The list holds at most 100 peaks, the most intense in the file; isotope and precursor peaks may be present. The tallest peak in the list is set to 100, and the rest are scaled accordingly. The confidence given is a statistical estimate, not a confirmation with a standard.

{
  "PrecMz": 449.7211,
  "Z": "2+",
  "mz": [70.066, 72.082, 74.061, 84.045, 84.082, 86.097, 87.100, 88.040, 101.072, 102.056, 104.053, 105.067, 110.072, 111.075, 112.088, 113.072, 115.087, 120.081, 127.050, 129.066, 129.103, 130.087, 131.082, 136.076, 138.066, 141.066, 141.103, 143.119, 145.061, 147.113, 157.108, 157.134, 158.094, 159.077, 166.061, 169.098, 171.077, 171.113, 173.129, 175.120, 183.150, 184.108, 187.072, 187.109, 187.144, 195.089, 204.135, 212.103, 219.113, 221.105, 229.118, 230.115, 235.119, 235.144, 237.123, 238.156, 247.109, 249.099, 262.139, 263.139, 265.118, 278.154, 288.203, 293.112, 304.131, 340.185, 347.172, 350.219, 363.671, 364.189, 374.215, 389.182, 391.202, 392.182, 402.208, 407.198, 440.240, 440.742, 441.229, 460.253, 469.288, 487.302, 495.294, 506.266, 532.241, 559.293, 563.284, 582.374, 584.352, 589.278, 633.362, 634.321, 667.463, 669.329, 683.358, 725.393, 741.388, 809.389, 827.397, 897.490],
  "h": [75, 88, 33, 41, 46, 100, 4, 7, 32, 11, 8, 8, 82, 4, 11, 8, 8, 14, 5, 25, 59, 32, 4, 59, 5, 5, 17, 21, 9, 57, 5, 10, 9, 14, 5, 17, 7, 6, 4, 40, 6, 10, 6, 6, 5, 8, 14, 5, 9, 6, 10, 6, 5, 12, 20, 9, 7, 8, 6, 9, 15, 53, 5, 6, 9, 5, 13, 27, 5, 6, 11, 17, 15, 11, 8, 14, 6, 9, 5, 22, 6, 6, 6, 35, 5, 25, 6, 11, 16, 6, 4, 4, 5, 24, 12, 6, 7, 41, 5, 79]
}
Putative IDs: {"AGTYVEMK": "near certain, 99%"}
Formula: C39H63N9O13S
Precursor error: +1.2 ppm
Cleavages seen: 7 of 7
Source protein: Bifunctional protein GlmU (glmU, A0ABY3ZA39)
Measured neutral mass: 897.428 Da
Labelled peaks: 72.08 Imm-V | 136.08 Imm-Y | 129.10 y1-H2O | 147.11 y1 | 278.15 y2 | 84.08 Imm-K-NH3 | 84.05 Imm-E-H2O | 809.39 y7-H2O | 506.27 y4 | 74.06 Imm-T | 101.07 a2 | 130.09 y1-NH3 | 129.07 b2 | 669.33 y5 | 407.20 y3 | 392.18 YVE internal | 102.06 Imm-E | 104.05 Imm-M | 230.12 b3 | 364.19 TYV internal | 212.10 b3-H2O | 827.40 y7

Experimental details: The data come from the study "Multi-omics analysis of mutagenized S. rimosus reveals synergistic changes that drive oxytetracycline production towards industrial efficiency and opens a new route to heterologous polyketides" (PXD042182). The sample material stems from Streptomyces rimosus subsp. rimosus. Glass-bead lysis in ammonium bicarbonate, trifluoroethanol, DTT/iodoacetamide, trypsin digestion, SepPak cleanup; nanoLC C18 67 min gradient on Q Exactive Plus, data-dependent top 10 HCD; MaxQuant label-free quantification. Experimental condition: material: cells. Peptides were generated by digestion with trypsin. These are deconvoluted peaks, so an ion of higher charge, the precursor included, can appear at its 1+ m/z.